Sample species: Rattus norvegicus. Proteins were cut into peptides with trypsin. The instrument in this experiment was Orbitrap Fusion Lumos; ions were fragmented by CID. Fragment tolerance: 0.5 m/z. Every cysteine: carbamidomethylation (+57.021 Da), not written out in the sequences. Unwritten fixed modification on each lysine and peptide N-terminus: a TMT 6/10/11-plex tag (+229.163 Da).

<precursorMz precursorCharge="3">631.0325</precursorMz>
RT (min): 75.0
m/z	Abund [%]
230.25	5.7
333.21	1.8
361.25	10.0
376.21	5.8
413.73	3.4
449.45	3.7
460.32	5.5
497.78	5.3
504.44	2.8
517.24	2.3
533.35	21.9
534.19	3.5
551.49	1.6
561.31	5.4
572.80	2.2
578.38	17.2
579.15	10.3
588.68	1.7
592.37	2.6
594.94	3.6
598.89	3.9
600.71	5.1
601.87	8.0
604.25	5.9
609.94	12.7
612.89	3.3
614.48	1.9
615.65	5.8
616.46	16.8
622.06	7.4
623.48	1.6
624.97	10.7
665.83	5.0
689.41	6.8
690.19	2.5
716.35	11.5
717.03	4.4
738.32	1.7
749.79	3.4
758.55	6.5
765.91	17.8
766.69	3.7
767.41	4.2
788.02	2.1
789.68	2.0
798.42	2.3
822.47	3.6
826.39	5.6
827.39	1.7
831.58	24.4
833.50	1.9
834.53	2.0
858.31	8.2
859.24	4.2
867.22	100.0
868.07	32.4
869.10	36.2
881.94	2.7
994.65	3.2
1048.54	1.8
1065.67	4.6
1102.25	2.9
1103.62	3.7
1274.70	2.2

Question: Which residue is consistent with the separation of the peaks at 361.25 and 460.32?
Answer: The observed gap, 99.07, agrees with the residue mass of valine (V), 99.07.

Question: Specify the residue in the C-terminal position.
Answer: K, that is, lysine.

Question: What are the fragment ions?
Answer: [(376.21, "y1 +K"), (994.65, "y4 +CTK"), (497.78, "y4++"), (1065.67, "y5 +A"), (601.87, "y6++ +H"), (665.83, "y8++ +AG"), (716.35, "y9++ +T"), (765.91, "y10++ +V"), (361.25, "b1 +M"), (460.32, "b2 +V"), (561.31, "b3 +T"), (689.41, "b5 +AG"), (826.39, "b6 +H"), (413.73, "b6++"), (449.45, "b7++ +A"), (758.55, "b10++ +CTK"), (333.21, "a1"), (533.35, "a3 or y5++"), (624.97, "precursor-H2O+++"), (827.39, "b6 13C")]

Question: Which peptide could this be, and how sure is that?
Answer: {"MVTAGHACTKK": 0.99}